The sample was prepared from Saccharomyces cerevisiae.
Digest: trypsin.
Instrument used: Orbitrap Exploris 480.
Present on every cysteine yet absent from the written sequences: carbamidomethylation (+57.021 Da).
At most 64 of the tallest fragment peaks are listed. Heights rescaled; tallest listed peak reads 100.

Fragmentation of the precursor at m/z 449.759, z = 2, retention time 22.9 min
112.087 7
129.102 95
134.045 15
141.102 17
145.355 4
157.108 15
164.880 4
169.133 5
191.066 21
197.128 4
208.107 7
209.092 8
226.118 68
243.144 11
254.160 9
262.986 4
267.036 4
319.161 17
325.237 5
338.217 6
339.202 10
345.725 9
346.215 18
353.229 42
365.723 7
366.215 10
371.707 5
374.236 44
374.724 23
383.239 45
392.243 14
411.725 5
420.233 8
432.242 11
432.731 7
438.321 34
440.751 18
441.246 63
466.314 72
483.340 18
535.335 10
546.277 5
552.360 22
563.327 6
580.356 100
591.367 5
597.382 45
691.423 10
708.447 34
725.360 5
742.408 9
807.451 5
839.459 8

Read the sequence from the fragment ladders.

Given a precursor m/z of 449.759 and a charge of 2+, the neutral mass equals 897.503 Da.

Series: y; read from: C-terminus; start: water plus a proton (19.018):
y1 134.045: +115.027 = D
y2 191.066: +57.021 = G
y3 319.161: +128.095 = K
y? 742.408: +423.247 = an unassigned stretch
Subtract the last y ion from the whole peptide (MH+): 156.10 = R

b ions in order from the N-terminus, measured from a proton (1.007):
b2 254.160: +253.153 = maybe P + R; order not shown
b3 353.229: +99.069 = V
b4 466.314: +113.085 = L/I
b5 580.356: +114.042 = N
b6 708.447: +128.091 = K
What is left from the last b ion to MH+ less water: 172.05 = maybe D + G; order not shown

Joining the ladders at b 254.160 and y 742.408: 97.05 = P

The peptide in the match is RPVLNKGD, at 897.503 Da by calculation. Note that the steps do not separate L from I.

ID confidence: very strong
Peak annotations: b(5) = 580.356; b(4) = 466.314; precursor-NH3^2 = 441.246; b(7)^2 = 383.239; b(7)-H2O^2 = 374.236; b(3) = 353.229; b(6) = 708.447; a(4) = 438.321; b(7)-NH3^2 = 374.724; a(5) = 552.360; y(2) = 191.066; precursor-H2O^2 = 440.751; b(6)-NH3^2 = 346.215; y(3) = 319.161; y(1) = 134.045; internal-NK = 243.144; b(6)-NH3 = 691.423; b(2) = 254.160; y(7) = 742.408; b(6)-H2O^2 = 345.725; imm(R-NH3) = 112.087; b(5)-NH3 = 563.327; a(3) = 325.237; y(7)^2 = 371.707; internal-PV-CO = 169.133; internal-PV = 197.128